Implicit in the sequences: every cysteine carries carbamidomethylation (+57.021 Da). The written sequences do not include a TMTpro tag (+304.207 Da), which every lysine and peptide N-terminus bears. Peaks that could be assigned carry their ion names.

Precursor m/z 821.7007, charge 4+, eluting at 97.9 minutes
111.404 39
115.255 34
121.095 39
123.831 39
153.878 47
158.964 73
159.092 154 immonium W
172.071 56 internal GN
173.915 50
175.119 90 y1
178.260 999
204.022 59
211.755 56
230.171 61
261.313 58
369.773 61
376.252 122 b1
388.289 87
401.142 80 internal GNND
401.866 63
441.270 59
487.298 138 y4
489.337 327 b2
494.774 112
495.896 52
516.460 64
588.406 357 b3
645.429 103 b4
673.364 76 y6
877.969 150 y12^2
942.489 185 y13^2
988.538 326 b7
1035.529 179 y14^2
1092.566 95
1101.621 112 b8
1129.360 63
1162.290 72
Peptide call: AIVGNNDLLWEDYEEKLADQALR
Match confidence: very likely, 90%
Mods: only the fixed ones; Molecular formula: C134[13C]14H233N33[15N]4O46; Calculated monoisotopic mass: 3282.7382 Da; Bonds covered: 12 of 22; Protein match: Bridging integrator 2 (Bin2, D3Z6Q9); Protein positions: 101-123; Protein's organism: Mus musculus; Order not fixed by the main ion series: N5-D7, D12-L17, A18-D19, Q20-L22

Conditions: The sample is from Mus musculus. Experimental condition: material: heart. Digestion of the proteins employed trypsin. MS/MS on Orbitrap Fusion Lumos, fragmentation by HCD.